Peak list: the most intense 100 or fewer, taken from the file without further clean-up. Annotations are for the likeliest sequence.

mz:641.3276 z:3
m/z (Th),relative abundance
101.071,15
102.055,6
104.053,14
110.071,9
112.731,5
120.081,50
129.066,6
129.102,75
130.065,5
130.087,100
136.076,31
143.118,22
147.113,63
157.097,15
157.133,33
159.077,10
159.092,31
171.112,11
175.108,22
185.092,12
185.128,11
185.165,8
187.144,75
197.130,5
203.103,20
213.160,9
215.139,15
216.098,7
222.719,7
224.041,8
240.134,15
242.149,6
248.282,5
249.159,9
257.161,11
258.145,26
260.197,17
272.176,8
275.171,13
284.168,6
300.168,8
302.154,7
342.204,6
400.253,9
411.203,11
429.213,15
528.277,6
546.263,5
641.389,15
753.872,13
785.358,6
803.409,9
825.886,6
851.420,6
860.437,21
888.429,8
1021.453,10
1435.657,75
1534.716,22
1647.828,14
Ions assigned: y1+ +K 147.113, y2+ +Q 275.171, y15++ 803.409, y16++ +N 860.437, b2+ +TT 203.103, b14+ 1435.657, b15+ +V 1534.716, b16+ +L 1647.828, y1-H2O+ 129.102, y1-NH3+ 130.087, y2-H2O+ 257.161, y2-NH3+ 258.145, y16-H2O++ 851.420, b2-H2O+ 185.092, b8-H2O+ 785.358, a2+ 175.108, internal-AG 129.066, internal-AL-CO 157.133, internal-AL 185.128, internal-VL-CO 185.165, internal-VL 213.160, internal-TN 216.098, internal-PAA 240.134, internal-LQ 242.149, imm Q 101.071, imm F 120.081
Matches:
1. TTNFNAGPAALPLEVLQK, carrying a calcium ion in place of two protons (+37.947 Da) at an undetermined site, 40%
Observed mass: 1920.961 Da

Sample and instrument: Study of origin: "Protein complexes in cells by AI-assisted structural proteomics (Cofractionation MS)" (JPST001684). The sample under study is from Bacillus subtilis subsp. subtilis str. 168. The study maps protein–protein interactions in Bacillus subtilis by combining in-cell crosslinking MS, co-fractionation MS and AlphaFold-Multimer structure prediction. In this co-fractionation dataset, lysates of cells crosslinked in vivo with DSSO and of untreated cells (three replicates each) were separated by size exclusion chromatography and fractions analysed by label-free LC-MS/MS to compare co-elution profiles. Sample conditions: strain: 168. The sample was digested using trypsin. For these measurements the instrument was Q Exactive.